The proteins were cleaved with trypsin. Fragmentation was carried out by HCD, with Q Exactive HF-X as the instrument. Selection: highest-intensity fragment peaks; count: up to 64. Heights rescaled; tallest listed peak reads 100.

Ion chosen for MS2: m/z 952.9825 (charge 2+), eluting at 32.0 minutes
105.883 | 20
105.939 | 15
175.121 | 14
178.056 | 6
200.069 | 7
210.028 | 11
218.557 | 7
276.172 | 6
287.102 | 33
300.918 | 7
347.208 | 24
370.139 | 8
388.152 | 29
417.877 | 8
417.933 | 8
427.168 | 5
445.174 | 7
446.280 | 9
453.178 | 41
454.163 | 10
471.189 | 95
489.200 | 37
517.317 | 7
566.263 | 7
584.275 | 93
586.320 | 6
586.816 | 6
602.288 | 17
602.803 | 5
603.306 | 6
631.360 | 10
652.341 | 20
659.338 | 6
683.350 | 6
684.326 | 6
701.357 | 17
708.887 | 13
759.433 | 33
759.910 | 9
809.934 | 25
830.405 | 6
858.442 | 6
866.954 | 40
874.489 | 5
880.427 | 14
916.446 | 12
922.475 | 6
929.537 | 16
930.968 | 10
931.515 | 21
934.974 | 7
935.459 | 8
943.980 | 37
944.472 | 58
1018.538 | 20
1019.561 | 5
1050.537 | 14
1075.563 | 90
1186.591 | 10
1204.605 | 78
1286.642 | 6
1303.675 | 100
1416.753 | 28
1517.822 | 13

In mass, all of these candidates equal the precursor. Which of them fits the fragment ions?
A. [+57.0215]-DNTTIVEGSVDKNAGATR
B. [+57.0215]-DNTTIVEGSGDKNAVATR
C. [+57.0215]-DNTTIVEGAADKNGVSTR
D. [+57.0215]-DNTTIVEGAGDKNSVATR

B: [+57.0215]-DNTTIVEGSGDKNAVATR. How many b and y ions does each candidate match? 19 for A, 23 for B, 18 for C and 20 for D.

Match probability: 0.85
Runners-up: D[+57.0215]NTTIVEGSGDKNAVATR [0.05]
Ion assignments (first sequence):
1303.675,y(13)
471.189,b(4)-H2O
584.275,b(5)-H2O
1075.563,y(11)
1204.605,y(12)
944.472,precursor-NH3++
866.954,y(17)++
943.980,precursor-H2O++
489.200,b(4)
287.102,b(2)
388.152,b(3)
1416.753,y(14)
809.934,y(16)++
347.208,y(3)
931.515,y(9)
1018.538,y(10)
652.341,y(13)++
701.357,b(6)
602.288,b(5)
175.121,y(1)
708.887,y(14)++
1517.822,y(15)
631.360,y(6)
1186.591,y(12)-H2O
446.280,y(4)
370.139,b(3)-H2O
517.317,y(5)
603.306,y(12)++ iso1
1286.642,y(13)-NH3
276.172,y(2)
830.405,b(7)
684.326,b(6)-NH3
683.350,b(6)-H2O
858.442,y(17)-NH3++
874.489,y(8)
602.803,y(12)++